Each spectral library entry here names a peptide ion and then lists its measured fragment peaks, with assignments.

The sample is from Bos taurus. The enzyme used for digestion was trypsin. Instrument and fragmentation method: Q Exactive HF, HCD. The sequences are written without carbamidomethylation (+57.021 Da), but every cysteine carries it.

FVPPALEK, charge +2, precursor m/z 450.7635
110.071	0.027;
120.081	0.449 imm. F;
120.091	0.013;
129.102	0.059 y1-H2O;
130.087	0.029 y1-NH3;
136.074	0.022;
141.101	0.017 PA-CO internal;
147.113	0.092 y1;
157.133	0.019 AL-CO internal;
169.097	0.050 PA internal;
175.119	0.051;
183.113	0.048;
185.090	0.014;
185.129	0.016 AL internal;
185.164	0.015;
187.107	0.016;
195.112	0.029 PP internal;
197.128	0.045 VP internal;
200.139	0.065;
201.124	0.015;
203.102	0.049;
215.139	0.034 LE-CO internal;
219.149	0.747 a2;
228.136	0.024;
243.132	0.015 LE internal;
247.144	0.092 b2;
249.158	0.013;
258.146	0.023 y2-H2O;
261.157	0.031;
262.157	0.013;
266.150	0.067 PPA internal;
268.166	0.024;
276.156	0.035 y2;
279.169	0.085 y5^2;
282.182	0.042 PAL internal;
288.203	0.058;
310.175	0.032;
327.695	0.412 y6^2;
351.240	0.032;
360.222	0.014;
379.234	0.117 PPAL internal;
389.240	0.046 y3;
397.231	0.016;
411.222	0.076 PALE internal;
429.232	0.021;
432.226	0.029;
460.276	0.047 y4;
461.273	0.014;
480.280	0.030;
508.275	0.150 PPALE internal;
526.286	0.150;
539.321	0.017 y5-H2O;
554.293	0.016;
557.327	0.420 y5;
560.328	0.026;
561.338	0.020;
572.326	0.030;
634.323	0.014;
636.368	0.062 y6-H2O;
654.379	1.000 y6;
671.380	0.037;
672.366	0.015;
673.398	0.026;
800.418	0.013
Reliability: 0.99

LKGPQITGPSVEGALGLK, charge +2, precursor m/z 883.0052
110.071	0.397;
129.102	0.284 y1-H2O;
130.084	0.101 y1-NH3;
136.074	0.089;
147.113	0.347 y1;
183.149	0.433;
186.123	0.095;
187.107	0.110;
197.128	0.173;
199.180	0.148;
211.143	0.156;
214.119	0.287;
215.139	1.000;
216.098	0.152;
226.119	0.136;
227.175	0.101;
242.186	0.107 b2;
243.134	0.410;
245.078	0.092;
249.159	0.122;
260.197	0.327 y2;
267.110	0.124;
277.154	0.095;
282.179	0.106 b3-NH3;
283.138	0.145 GPQ internal;
317.220	0.138 y3;
324.186	0.096;
345.135	0.120;
446.296	0.216;
456.242	0.097;
459.171	0.098;
554.296	0.091;
558.356	0.112 y6;
560.772	0.101;
587.359	0.098;
598.308	0.172;
687.397	0.115 y7;
722.381	0.117;
743.880	0.112;
779.373	0.088;
826.475	0.151 y17^2;
892.473	0.127;
970.552	0.203 y10;
992.477	0.100;
1027.573	0.438 y11;
1028.556	0.117;
1089.545	0.087;
1128.622	0.720 y12;
1131.613	0.440;
1132.595	0.087;
1195.609	0.456;
1204.592	0.108;
1205.599	0.138;
1206.609	0.194;
1241.711	0.226 y13;
1260.637	0.107;
1274.618	0.118;
1275.617	0.177;
1276.623	0.209;
1277.600	0.140;
1324.644	0.096;
1382.642	0.087;
1475.708	0.090;
1523.828	0.189 y16
Reliability: 0.90

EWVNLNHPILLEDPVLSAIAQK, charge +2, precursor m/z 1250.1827
110.071	0.112 imm. H;
129.102	0.103 y1-H2O;
147.113	0.184 y1;
169.133	0.180 PV-CO internal;
197.128	0.161 PV internal;
200.103	0.146 AQ internal;
257.161	0.241 y2-H2O;
258.144	0.351 y2-NH3;
272.161	0.122 LSA internal;
275.172	0.328 y2;
288.135	0.099 a2;
298.117	0.124 b2-H2O;
310.213	0.118 PVL internal;
316.128	0.259 b2;
346.208	0.794 y3;
379.234	0.113;
397.185	0.104 b3-H2O;
415.198	0.137 b3;
459.292	0.388 y4;
468.282	0.116 PVLSA internal;
529.239	0.140 b4;
530.329	0.278 y5;
617.360	0.489 y6;
624.310	0.110 b5-H2O;
642.324	0.224 b5;
681.381	0.197 PILLED internal;
730.445	0.293 y7;
756.369	0.161 b6;
787.403	0.215 b13^2;
835.930	0.195 b14^2;
848.407	0.113;
849.428	0.183;
863.497	0.098 y16-H2O^2;
865.430	0.357 a7;
872.502	0.109 y16^2;
875.413	0.189 b7-H2O;
877.493	0.131;
885.470	0.162 b15^2;
893.425	0.782 b7;
926.565	0.965 y9;
977.017	0.121 b17-NH3^2;
1041.595	0.171 y10;
1103.557	0.247 b9;
1159.610	0.108;
1170.636	0.166 y11;
1198.642	0.099 b10-H2O;
1216.650	0.313 b10;
1241.186	0.201 precursor-H2O^2;
1241.683	0.445 precursor-H2O^2 13C;
1283.717	0.200 y12;
1329.725	0.258 b11;
1396.805	0.185 y13;
1458.773	0.289 b12;
1555.791	0.222 b13-H2O;
1556.784	0.316 b13-NH3;
1573.799	0.986 b13;
1606.942	1.000 y15;
1744.002	0.177 y16;
1769.929	0.193 b15;
1858.046	0.103 y17;
1883.010	0.124 b16;
2041.092	0.109 b18;
2042.036	0.102;
2154.173	0.104 b19
Reliability: 0.99